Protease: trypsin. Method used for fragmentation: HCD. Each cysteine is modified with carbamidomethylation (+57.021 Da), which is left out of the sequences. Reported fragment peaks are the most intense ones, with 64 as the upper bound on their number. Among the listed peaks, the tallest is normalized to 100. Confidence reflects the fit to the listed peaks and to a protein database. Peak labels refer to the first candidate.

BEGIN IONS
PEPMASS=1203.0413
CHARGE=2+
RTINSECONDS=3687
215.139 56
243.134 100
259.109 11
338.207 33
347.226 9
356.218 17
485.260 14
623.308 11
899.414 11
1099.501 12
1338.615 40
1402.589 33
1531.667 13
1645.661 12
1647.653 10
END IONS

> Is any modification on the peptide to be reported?
Yes, modified as follows: oxidation on M16.

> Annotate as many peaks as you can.
y(3) at 347.226, y(5) at 623.308, y(7) at 899.414, y(9) at 1099.501, y(12) at 1402.589, y(13) at 1531.667, y(14) at 1645.661, b(2) at 243.134, b(3) at 356.218, b(4) at 485.260, y(12)-CH4SO at 1338.615, b(3)-H2O at 338.207, a(2) at 215.139

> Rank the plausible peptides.
EILEFQNESTDAEEFM(ox)ESLK
Estimated probability: 0.99

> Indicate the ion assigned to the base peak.
m/z 243.134 is assigned as b(2), that is, the first 2 residues (EI), charge 1+.

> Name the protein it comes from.
GTP pyrophosphokinase (relA, O54408), residues 367 to 386.

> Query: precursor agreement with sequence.
The theoretical m/z is 1203.0387, which gives an error of +2.2 ppm.

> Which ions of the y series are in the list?
y3, y5, y7, y9, y12, y13 and y14.